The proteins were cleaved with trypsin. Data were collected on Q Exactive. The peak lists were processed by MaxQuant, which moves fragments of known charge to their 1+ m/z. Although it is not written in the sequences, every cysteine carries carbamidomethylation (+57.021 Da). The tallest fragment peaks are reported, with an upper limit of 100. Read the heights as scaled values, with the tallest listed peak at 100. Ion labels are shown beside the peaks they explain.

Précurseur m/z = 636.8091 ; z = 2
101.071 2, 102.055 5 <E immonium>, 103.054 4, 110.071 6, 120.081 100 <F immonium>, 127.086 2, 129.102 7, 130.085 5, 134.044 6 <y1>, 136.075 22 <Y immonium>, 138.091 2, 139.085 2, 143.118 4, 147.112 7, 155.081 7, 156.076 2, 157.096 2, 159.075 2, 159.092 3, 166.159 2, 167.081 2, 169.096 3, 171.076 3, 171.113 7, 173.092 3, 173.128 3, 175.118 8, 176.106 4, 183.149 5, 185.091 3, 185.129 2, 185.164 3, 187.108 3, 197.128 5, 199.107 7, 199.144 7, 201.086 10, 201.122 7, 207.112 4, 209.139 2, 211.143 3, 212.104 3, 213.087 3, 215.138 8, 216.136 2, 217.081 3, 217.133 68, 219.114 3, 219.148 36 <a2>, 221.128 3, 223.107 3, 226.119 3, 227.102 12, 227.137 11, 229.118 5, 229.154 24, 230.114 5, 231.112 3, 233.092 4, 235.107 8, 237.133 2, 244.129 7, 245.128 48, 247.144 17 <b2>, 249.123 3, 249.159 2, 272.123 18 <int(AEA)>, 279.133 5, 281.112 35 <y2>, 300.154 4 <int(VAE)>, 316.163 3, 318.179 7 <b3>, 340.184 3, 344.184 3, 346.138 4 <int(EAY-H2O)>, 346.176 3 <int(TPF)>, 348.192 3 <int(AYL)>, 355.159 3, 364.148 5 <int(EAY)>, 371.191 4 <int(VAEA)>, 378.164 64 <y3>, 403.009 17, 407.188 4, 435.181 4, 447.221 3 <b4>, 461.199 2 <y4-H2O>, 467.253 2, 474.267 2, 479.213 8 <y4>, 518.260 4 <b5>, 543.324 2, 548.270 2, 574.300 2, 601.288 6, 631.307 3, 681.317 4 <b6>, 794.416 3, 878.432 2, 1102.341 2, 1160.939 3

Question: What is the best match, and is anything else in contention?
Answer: FVAEAYLTPFD 99%

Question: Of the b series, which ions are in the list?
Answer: b2, b3, b4, b5 and b6.